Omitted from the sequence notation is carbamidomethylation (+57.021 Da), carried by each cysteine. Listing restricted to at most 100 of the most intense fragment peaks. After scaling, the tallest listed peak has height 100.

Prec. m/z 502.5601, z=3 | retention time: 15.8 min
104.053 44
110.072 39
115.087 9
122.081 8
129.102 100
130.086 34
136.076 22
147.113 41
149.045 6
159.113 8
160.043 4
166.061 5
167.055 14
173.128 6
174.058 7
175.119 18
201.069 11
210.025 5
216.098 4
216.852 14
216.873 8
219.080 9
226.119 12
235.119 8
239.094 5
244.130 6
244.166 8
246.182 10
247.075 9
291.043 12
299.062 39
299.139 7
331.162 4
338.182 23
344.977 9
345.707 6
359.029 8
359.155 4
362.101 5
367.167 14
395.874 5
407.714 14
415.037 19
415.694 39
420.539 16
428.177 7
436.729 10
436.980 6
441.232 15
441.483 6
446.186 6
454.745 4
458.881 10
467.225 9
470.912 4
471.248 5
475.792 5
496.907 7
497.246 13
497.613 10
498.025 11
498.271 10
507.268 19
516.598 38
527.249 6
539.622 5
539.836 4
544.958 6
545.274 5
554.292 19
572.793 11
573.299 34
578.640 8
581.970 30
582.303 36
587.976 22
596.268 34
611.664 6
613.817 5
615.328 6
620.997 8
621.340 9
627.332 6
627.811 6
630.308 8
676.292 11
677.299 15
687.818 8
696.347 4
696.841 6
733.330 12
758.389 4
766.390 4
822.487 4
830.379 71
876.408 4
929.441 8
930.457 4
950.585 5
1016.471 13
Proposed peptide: MDDKSVPHEEYR (99%)
Mods: none | Monoisotopic mass: 1504.6616 Da | Share of listed intensity explained: 33% | Protein match: Myelin expression factor 2 (MYEF2, Q9P2K5) | Protein's organism: Homo sapiens | Stretches of unproven order: none
Peaks accounted for: 175.119 y1, 338.182 y2, 467.225 y3, 596.268 y4, 733.330 y5, 367.167 y5++, 830.379 y6, 415.694 y6++, 929.441 y7, 1016.471 y8, 572.793 y9++, 630.308 y10++, 420.539 y10+++, 687.818 y11++, 458.881 y11+++, 247.075 b2, 362.101 b3, 676.292 b6, 219.080 a2, 331.162 int. DKS, 359.155 int. DDK, 446.186 int. DDKS, 104.053 Imm-M, 110.072 Imm-H, 136.076 Imm-Y

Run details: Species: Homo sapiens. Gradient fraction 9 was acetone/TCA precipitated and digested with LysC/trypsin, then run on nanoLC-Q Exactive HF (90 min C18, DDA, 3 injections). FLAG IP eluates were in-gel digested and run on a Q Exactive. The digest was prepared with trypsin.